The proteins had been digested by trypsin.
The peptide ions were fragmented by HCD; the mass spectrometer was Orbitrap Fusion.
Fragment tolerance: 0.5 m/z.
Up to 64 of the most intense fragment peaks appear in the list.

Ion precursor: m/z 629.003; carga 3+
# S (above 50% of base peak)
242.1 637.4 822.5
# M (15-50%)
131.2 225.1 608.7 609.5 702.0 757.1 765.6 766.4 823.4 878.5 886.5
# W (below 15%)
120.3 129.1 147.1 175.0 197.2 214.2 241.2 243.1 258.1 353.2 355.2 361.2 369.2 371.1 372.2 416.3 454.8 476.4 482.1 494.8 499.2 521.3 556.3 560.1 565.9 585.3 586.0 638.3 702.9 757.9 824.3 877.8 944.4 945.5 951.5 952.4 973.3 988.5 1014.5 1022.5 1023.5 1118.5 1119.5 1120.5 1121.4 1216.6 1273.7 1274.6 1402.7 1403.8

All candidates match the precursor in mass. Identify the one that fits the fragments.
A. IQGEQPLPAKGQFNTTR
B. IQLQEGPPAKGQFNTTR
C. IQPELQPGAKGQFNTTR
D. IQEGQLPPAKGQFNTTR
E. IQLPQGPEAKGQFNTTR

B, IQLQEGPPAKGQFNTTR.

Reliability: 0.99
Fragment ions: 175.0 (y1) | 214.2 (a2) | 225.1 (b2-17) | 242.1 (b2) | 258.1 (y2-18) | 355.2 (b3) | 476.4 (y8^2) | 585.3 (y16-18^3) | 608.7 (y11^2) | 637.4 (y12^2) | 702.0 (y13^2) | 757.1 (y14-18^2) | 765.6 (y14^2) | 766.4 (y6 or b7) | 822.5 (y15^2) | 823.4 (y7) | 824.3 (y7 isotope) | 886.5 (y16^2) | 951.5 (y8) | 952.4 (y8 isotope) | 1022.5 (y9) | 1023.5 (y9 isotope) | 1119.5 (y10 or b11) | 1216.6 (y11) | 1273.7 (y12) | 1274.6 (y12 isotope) | 1402.7 (y13) | 1403.8 (y13 isotope)